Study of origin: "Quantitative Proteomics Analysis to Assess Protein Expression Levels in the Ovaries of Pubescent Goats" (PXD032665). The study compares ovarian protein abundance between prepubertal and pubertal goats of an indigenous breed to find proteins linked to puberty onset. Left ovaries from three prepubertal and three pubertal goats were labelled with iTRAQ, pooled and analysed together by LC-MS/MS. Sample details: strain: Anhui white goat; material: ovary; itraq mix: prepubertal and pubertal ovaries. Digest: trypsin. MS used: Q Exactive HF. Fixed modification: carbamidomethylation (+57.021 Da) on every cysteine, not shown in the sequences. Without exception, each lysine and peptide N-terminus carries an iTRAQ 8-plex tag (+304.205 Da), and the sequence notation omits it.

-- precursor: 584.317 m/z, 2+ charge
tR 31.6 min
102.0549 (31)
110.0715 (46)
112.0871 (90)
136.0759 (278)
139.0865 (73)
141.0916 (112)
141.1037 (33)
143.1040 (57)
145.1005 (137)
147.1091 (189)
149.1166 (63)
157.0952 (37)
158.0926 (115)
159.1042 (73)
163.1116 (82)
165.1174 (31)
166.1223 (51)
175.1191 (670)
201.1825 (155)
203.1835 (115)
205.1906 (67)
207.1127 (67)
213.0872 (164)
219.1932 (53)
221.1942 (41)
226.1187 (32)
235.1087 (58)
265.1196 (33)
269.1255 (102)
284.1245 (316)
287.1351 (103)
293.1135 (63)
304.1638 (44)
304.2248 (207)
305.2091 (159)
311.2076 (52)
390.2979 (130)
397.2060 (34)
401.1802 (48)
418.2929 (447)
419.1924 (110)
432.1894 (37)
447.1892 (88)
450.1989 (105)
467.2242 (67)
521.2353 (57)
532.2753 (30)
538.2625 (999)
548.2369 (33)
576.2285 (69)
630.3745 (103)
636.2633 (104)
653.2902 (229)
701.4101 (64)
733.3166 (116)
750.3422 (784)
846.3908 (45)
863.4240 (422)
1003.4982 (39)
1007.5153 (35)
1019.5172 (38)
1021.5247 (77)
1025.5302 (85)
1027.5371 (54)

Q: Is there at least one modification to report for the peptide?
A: No, none.

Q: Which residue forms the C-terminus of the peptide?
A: R (arginine).

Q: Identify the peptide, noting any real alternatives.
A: LPDAYER (99%)

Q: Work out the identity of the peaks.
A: imm(E) 102.0549, imm(R-17) 112.0871, imm(Y) 136.0759, y1-17 158.0926, y1 175.1191, int AY-28 207.1127, int PD 213.0872, int AY 235.1087, int YE-28 265.1196, int PDA 284.1245, y2-17 287.1351, int YE 293.1135, y2 304.1638, a1 390.2979, b1 418.2929, int PDAY 447.1892, y3-17 450.1989, y3 467.2242, y4-17 521.2353, y4 538.2625, int PDAYE 576.2285, b3 630.3745, y5-17 636.2633, y5 653.2902, b4 701.4101, y6-17 733.3166, y6 750.3422

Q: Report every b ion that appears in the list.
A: b1, b3 and b4.

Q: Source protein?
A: Glucose-6-phosphate 1-dehydrogenase (G6PD, A0A452ENU2), residues 433 to 439.

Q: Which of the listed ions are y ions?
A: y1, y2, y3, y4, y5 and y6.

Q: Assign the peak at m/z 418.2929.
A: The ion b1 gives the peak at m/z 418.2929; it corresponds to the first residue (L), charge 1+.